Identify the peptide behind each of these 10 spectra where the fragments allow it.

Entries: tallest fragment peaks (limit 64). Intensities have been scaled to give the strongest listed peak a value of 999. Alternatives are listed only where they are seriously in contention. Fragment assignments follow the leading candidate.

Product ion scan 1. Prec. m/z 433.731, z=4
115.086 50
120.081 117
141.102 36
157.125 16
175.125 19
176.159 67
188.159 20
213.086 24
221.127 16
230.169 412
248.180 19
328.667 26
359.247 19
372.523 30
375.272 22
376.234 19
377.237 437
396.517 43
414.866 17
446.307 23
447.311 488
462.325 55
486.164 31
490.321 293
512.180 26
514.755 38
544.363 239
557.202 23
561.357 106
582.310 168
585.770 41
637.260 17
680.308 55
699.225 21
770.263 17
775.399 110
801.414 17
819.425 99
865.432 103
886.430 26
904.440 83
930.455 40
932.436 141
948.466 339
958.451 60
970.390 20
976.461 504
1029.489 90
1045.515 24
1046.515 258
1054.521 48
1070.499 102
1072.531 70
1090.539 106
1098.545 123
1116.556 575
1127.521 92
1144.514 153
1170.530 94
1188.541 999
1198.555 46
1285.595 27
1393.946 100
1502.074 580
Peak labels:
  120.081 imm. F
  213.086 internal PD
  230.169 cleaved tag
  359.247 y1-NH3
  377.237 b1
  447.311 y2
  462.325 a2
  490.321 b2
  544.363 y3
  561.357 b3
  948.466 a6
  958.451 b6-H2O
  976.461 b6
  1070.499 y7
  1170.530 b8-H2O
  1188.541 b8
  1285.595 b9
Likeliest peptide: [TMT6plex]-FLATFEPDPAK[TMT6plex] with a calcium ion in place of two protons (+37.947 Da); the site is not settled
P(correct): 90%

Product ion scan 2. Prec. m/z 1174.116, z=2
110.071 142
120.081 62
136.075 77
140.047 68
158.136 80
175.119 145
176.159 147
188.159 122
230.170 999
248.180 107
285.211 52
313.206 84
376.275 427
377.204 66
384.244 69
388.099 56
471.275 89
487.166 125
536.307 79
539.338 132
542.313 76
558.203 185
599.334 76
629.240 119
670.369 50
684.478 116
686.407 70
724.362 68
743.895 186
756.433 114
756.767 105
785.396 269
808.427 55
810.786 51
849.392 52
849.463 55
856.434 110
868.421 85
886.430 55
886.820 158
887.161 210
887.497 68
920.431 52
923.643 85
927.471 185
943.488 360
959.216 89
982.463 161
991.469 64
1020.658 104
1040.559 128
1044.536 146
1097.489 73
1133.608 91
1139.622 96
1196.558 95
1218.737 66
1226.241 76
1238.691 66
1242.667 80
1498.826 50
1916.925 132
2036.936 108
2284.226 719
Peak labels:
  120.081 imm. F
  136.075 imm. Y
  230.170 cleaved tag
  376.275 y1
  377.204 b1
  384.244 b2-CH4SO
  471.275 b3-CH4SO
  539.338 y2
  542.313 b4-CH4SO
  599.334 b5-CH4SO
  670.369 b6-CH4SO
  686.407 y3
  785.396 b7-CH4SO
  849.392 b7
  856.434 b8-CH4SO
  920.431 b8
  927.471 b9-CH4SO
  943.488 y5
  991.469 b9
  1040.559 b10-CH4SO
  1044.536 y6
  1139.622 b11-CH4SO
  1238.691 b12-CH4SO
  1242.667 y8
Likeliest peptide: [TMT6plex]-M[Oxidation]ASAGADAALVVTPC[Carbamidomethyl]FYK[TMT6plex] via the M+1 peak
P(correct): 99%
Elemental formula: C99[13C]8H170N22[15N]2O30S2
Bond coverage: 10 of 17
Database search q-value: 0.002

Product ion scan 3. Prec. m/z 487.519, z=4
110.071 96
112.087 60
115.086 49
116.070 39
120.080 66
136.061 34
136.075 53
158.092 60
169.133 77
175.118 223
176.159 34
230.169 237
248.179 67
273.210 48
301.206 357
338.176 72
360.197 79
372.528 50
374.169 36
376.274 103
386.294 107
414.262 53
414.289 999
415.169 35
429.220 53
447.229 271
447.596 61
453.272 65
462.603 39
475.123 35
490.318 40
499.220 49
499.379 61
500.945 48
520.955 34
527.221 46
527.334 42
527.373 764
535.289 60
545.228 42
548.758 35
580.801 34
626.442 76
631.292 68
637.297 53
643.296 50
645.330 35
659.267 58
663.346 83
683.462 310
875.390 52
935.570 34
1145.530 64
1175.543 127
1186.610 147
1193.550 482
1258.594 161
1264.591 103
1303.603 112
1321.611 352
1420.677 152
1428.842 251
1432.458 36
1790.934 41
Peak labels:
  112.087 imm. R-NH3
  158.092 y1-NH3
  175.118 y1
  230.169 cleaved tag
  273.210 a1
  301.206 b1
  360.197 y4
  386.294 a2
  414.289 b2
  429.220 y5-H2O
  447.229 y5
  499.220 y10^2+
  499.379 a3
  527.373 b3
  548.758 y11^2+
  626.442 b4
  683.462 b5
  1175.543 y12-H2O
  1193.550 y12
  1264.591 y13
  1303.603 y14-H2O
  1321.611 y14
  1420.677 y15
Likeliest peptide: [TMT6plex]-ALLVGAPVIGLNDSGGAR plus a calcium ion in place of two protons (+37.947 Da), site not determined
P(correct): 90%

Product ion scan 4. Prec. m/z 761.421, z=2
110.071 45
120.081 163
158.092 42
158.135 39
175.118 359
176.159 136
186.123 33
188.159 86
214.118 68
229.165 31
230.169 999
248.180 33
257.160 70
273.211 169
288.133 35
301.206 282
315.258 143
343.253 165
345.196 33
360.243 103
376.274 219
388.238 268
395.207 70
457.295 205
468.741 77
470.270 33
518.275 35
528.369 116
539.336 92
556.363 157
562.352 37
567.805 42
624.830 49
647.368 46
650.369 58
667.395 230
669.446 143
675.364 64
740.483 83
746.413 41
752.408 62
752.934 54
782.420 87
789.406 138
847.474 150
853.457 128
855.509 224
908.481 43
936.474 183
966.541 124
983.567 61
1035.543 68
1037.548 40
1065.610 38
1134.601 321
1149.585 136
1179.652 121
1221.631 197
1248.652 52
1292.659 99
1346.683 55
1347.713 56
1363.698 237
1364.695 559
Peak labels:
  120.081 imm. F
  158.092 y1-NH3
  175.118 y1
  230.169 cleaved tag
  257.160 y2-NH3
  273.211 a1
  301.206 b1
  360.243 a2
  388.238 b2
  457.295 a3
  470.270 y4-NH3
  567.805 y10^2+
  647.368 a4
  675.364 b4
  752.408 precursor-H2O^2+
  789.406 b6
  847.474 y8
  908.481 a7
  936.474 b7
  1035.543 b8
  1037.548 y9
  1134.601 y10
  1149.585 b9
  1221.631 y11
  1248.652 b10
  1347.713 b11
Likeliest peptide: [TMT6plex]-ASPW[Trp->Kynurenin]GGFVNVVR
P(correct): 90%
Elemental formula: C67[13C]4H109N18[15N]O18
Bond coverage: 10 of 11
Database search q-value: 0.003

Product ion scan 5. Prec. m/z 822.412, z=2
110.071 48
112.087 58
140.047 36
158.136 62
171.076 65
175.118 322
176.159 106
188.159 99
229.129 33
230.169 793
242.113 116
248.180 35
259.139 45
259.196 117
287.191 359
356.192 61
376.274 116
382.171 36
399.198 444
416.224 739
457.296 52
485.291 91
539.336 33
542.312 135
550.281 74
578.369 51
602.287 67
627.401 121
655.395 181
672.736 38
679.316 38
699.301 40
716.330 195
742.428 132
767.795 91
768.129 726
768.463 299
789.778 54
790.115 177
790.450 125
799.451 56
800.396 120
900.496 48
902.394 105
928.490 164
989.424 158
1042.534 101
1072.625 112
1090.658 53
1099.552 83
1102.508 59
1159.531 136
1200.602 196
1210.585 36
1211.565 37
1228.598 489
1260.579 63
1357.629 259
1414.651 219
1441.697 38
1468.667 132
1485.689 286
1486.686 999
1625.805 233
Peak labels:
  112.087 imm. R-NH3
  171.076 internal P[Oxidation]G
  175.118 y1
  229.129 y2-NH3
  230.169 cleaved tag
  242.113 internal P[Oxidation]GA
  259.196 a1
  287.191 b1
  399.198 y4-NH3
  416.224 y4
  457.296 a3
  485.291 b3
  542.312 b4
  602.287 y6
  627.401 a5
  655.395 b5
  679.316 y14^2+
  699.301 y7-NH3
  716.330 y7
  742.428 b6
  799.451 b7
  900.496 a8
  902.394 y9
  928.490 b8
  989.424 y10
  1042.534 b9
  1099.552 b10
  1102.508 y11
  1159.531 y12
  1200.602 a11
  1210.585 b11-H2O
  1211.565 b11-NH3
  1228.598 b11
  1260.579 y13
  1357.629 y14
Likeliest peptide: [TMT6plex]-GPTGLSGENGEP[Oxidation]GAR
P(correct): 75%
Close rivals: anything else, probability 25%

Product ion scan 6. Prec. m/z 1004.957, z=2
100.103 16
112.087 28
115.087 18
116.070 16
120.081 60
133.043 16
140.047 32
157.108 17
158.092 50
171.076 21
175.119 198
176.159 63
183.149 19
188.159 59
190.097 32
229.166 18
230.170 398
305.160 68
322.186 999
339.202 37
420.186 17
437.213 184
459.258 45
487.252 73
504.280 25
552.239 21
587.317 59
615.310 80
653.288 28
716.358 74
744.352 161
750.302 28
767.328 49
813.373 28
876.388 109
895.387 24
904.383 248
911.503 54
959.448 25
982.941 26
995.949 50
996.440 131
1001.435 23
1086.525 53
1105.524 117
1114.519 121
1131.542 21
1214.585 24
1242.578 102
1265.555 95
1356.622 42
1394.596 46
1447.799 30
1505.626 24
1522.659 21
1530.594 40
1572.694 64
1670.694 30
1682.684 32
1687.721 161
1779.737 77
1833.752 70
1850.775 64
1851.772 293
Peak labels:
  112.087 imm. R-NH3
  120.081 imm. F
  133.043 imm. C(cam)
  157.108 y1-H2O
  158.092 y1-NH3
  175.119 y1
  230.170 cleaved tag
  305.160 y2-NH3
  322.186 y2
  339.202 internal PLQ
  420.186 y3-NH3
  437.213 y3
  459.258 a2
  487.252 b2
  552.239 y4
  587.317 a3
  615.310 b3
  653.288 y5
  716.358 a4
  744.352 b4
  750.302 y6-NH3
  767.328 y6
  876.388 a5
  895.387 y7
  904.383 b5
  995.949 precursor-H2O^2+
  996.440 precursor-NH3^2+
  1001.435 b6
  1086.525 a7
  1105.524 y9
  1114.519 b7
  1214.585 a8
  1242.578 b8
  1265.555 y10
  1356.622 b9
  1394.596 y11
  1505.626 y12-NH3
  1522.659 y12
  1572.694 b11
  1670.694 b12-NH3
  1682.684 y13
  1687.721 b12
Likeliest peptide: [TMT6plex]-PC[Carbamidomethyl]QEC[Carbamidomethyl]PLQNTDDFR
P(correct): 99%
Elemental formula: C80[13C]4H130N23[15N]O29S2
Bond coverage: 13 of 13
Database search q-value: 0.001

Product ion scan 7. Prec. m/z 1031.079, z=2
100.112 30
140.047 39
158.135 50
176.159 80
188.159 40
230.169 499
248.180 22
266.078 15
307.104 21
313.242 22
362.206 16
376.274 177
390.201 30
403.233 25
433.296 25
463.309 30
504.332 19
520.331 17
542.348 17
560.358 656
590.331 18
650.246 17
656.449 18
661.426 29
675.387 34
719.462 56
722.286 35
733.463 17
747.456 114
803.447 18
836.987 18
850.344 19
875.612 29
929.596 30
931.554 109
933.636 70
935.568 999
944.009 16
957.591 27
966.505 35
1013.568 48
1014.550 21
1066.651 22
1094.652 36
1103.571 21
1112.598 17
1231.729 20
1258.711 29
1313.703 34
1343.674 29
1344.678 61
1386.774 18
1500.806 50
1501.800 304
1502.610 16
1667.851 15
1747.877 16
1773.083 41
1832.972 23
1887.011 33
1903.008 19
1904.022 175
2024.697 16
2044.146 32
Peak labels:
  230.169 cleaved tag
  362.206 a1
  376.274 y1
  390.201 b1
  463.309 y2
  542.348 y3-H2O
  560.358 y3
  675.387 y4
  719.462 a2
  747.456 b2
  803.447 y5
  929.596 a4
  957.591 b4
  966.505 y6
  1066.651 a5
  1094.652 b5
  1103.571 y7
  1313.703 y9
  1500.806 b8
  1501.800 b8 isotope
  1667.851 b10-NH3
Likeliest peptide: [TMT6plex]-C[Carbamidomethyl]K[TMT6plex]PLHYQDPSK[TMT6plex] via the M+1 peak
P(correct): 99%
Elemental formula: C84[13C]12H153N20[15N]3O24S
Bond coverage: 9 of 10
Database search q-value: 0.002

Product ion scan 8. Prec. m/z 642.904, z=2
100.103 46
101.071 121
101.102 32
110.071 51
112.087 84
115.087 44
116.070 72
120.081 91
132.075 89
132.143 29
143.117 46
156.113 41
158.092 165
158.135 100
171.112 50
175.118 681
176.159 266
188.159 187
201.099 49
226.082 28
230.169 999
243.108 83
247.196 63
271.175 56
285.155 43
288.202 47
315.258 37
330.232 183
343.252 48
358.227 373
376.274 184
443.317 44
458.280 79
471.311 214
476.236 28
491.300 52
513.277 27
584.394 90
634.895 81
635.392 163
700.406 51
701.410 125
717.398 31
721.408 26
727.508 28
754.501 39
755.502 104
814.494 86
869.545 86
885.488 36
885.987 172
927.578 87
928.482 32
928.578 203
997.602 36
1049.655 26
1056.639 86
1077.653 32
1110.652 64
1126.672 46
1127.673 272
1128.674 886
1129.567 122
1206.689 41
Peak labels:
  101.071 imm. Q
  112.087 imm. R-NH3
  158.092 y1-NH3
  175.118 y1
  230.169 cleaved tag
  271.175 y2-NH3
  285.155 internal GLN
  288.202 y2
  330.232 a1
  358.227 b1
  443.317 a2
  471.311 b2
  513.277 y4-NH3
  584.394 b3
  700.406 y6
  701.410 y6 isotope
  754.501 b5
  755.502 b5 isotope
Likeliest peptide: [TMT6plex]-QLIGLNQLR via the M+1 peak
P(correct): 99%
Elemental formula: C54[13C]4H103N16[15N]O15
Bond coverage: 6 of 8
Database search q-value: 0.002

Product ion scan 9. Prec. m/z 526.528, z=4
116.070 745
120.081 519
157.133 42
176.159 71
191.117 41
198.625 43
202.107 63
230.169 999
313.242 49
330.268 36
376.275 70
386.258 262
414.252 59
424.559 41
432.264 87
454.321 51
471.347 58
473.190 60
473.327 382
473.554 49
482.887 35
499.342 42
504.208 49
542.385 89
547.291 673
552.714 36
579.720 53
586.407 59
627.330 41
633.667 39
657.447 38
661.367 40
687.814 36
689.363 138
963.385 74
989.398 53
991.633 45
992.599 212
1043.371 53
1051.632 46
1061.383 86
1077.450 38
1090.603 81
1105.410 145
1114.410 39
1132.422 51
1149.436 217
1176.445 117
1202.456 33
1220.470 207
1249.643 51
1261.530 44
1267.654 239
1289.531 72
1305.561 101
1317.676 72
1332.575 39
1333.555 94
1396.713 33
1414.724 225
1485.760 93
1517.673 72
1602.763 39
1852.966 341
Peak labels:
  116.070 y1
  120.081 imm. F
  230.169 cleaved tag
  414.252 b2-H2O
  432.264 b2
  471.347 internal IK[TMT6plex]
  473.327 y2
  542.385 internal AIK[TMT6plex]
  547.291 b3
  586.407 y3
  657.447 y4
  661.367 a5
  689.363 b5
  1090.603 y8-NH3
  1149.436 b8
  1202.456 b9-H2O
  1220.470 b9
  1249.643 y9-H2O
  1267.654 y9
  1305.561 a10
  1333.555 b10
  1396.713 y10-H2O
  1414.724 y10
  1485.760 y11
  1517.673 b12
Likeliest peptide: [TMT6plex]-TTDAAFC[Carbamidomethyl]DAILAIK[TMT6plex]P plus a calcium ion in place of two protons (+37.947 Da), site not determined
P(correct): 90%

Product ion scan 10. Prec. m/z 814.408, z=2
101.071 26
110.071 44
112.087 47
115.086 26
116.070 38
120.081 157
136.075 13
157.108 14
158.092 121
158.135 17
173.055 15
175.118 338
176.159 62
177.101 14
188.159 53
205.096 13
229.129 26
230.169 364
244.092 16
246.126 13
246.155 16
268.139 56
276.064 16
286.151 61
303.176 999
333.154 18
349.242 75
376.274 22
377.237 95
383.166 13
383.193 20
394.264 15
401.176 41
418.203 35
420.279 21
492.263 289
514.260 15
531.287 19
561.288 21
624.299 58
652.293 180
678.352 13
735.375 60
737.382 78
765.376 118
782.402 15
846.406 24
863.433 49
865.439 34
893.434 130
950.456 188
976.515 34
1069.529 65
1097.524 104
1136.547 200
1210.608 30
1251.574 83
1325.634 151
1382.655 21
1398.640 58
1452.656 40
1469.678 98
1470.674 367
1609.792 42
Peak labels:
  101.071 imm. Q
  112.087 imm. R-NH3
  120.081 imm. F
  157.108 y1-H2O
  158.092 y1-NH3
  173.055 internal N[Deamidated]G
  175.118 y1
  177.101 internal GF-CO
  205.096 internal GF
  229.129 y2-NH3
  230.169 cleaved tag
  244.092 internal N[Deamidated]GA
  246.155 y2
  276.064 internal DC[Carbamidomethyl]
  286.151 y3-NH3
  303.176 y3
  333.154 internal QGF
  349.242 a1
  377.237 b1
  401.176 y4-NH3
  418.203 y4
  492.263 b2
  514.260 y5-NH3
  531.287 y5
  624.299 a3
  652.293 b3
  678.352 y6
  735.375 y7
  737.382 a4
  765.376 b4
  846.406 y8-NH3
  863.433 y8
  865.439 a5
  893.434 b5
  950.456 b6
  976.515 y9
  1069.529 a7
  1097.524 b7
  1136.547 y10
  1210.608 b8
  1251.574 y11
  1325.634 b9
  1382.655 b10
Likeliest peptide: [TMT6plex]-FDC[Carbamidomethyl]IQGFLN[Deamidated]GAR
P(correct): 99%
Elemental formula: C69[13C]4H111N18[15N]O21S
Bond coverage: 11 of 11
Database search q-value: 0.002

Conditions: The sample was sourced from Nematostella vectensis. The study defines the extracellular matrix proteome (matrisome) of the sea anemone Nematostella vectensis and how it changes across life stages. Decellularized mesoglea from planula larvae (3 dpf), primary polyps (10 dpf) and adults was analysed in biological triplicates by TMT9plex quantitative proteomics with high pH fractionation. The proteins had been digested by trypsin. Acquisition was done on Q Exactive.